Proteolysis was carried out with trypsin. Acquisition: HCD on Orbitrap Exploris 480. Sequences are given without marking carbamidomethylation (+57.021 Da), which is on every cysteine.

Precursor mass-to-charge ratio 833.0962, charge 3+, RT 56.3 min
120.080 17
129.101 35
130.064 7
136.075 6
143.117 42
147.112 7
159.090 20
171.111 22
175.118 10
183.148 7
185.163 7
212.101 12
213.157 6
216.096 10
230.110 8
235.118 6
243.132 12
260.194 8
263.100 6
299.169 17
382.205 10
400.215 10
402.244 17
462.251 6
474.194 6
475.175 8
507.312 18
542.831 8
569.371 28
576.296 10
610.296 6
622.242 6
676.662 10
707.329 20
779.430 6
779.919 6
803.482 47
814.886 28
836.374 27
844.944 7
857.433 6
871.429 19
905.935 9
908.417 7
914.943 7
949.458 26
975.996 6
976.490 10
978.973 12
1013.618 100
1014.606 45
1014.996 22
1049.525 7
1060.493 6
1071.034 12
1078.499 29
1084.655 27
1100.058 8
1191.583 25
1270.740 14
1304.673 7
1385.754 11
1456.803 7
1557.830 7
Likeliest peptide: AVQTFDFMTADWAPLPHPLLAR (99%)
Mods: none
Matched intensity: 53%
Observed mass: 2496.267 Da
Fragment assignments:
120.080 17 F immonium
129.101 35 none
130.064 7 none
136.075 6 none
143.117 42 a2
147.112 7 none
159.090 20 W immonium
171.111 22 b2
175.118 10 y1
183.148 7 none
185.163 7 none
212.101 12 internal-QT-18
213.157 6 none
216.096 10 none
230.110 8 internal-QT
235.118 6 internal-PH
243.132 12 none
260.194 8 none
263.100 6 internal-FD
299.169 17 b3
382.205 10 b4-18
400.215 10 b4
402.244 17 y7(2+)
462.251 6 none
474.194 6 internal-TADW
475.175 8 none
507.312 18 y9(2+)
542.831 8 y10(2+)
569.371 28 y5
576.296 10 none
610.296 6 none
622.242 6 none
676.662 10 none
707.329 20 none
779.430 6 y14(2+)
779.919 6 none
803.482 47 y7
814.886 28 none
836.374 27 none
844.944 7 y15(2+)
857.433 6 none
871.429 19 none
905.935 9 none
908.417 7 none
914.943 7 none
949.458 26 none
975.996 6 y17(2+)
976.490 10 y17(2+)+i
978.973 12 none
1013.618 100 y9
1014.606 45 none
1014.996 22 none
1049.525 7 y18(2+)
1060.493 6 none
1071.034 12 none
1078.499 29 none
1084.655 27 y10
1100.058 8 y19(2+)
1191.583 25 none
1270.740 14 y11
1304.673 7 none
1385.754 11 y12
1456.803 7 y13
1557.830 7 y14